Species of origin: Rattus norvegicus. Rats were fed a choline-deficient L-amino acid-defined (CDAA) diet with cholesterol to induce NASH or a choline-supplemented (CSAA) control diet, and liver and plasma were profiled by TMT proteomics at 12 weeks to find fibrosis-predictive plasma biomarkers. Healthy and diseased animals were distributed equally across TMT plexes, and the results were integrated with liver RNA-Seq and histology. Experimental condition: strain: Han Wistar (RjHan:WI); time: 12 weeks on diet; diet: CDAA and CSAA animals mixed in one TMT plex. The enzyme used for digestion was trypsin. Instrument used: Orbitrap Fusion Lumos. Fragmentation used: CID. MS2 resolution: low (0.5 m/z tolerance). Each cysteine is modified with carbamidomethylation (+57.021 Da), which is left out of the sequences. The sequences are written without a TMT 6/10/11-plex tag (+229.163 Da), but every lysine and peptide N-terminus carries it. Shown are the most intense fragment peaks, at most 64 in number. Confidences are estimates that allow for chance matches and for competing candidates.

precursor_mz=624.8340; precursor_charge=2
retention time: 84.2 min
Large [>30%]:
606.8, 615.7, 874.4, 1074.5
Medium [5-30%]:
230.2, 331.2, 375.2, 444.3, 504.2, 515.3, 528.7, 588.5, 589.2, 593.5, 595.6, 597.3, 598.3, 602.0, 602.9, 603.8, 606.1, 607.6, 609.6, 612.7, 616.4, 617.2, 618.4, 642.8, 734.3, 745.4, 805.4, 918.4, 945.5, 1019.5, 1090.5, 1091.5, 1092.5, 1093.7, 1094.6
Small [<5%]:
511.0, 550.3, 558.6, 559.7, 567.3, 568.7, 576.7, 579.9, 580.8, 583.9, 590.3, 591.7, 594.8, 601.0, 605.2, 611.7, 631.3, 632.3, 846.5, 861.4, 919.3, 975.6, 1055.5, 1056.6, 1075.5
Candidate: TLATEEAER (confidence 99%)
Formula: C49[13C]4H90N13[15N]O20; Calculated monoisotopic mass: 1247.6560 Da; Explained intensity: 47%; Bonds covered: 8 of 8; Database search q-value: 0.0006; Termini: one end was not made by the enzyme
Marked peaks:
mz,ion
615.7,prec-H2O(2+)
874.4,b6
1074.5,b8
375.2,y3
745.4,b5
918.4,y8
616.4,b4
805.4,y7
504.2,y4
945.5,b7
515.3,b3
598.3,b4-H2O
331.2,b1
734.3,y6
444.3,b2
1075.5,b8+i
846.5,a6
919.3,y8+i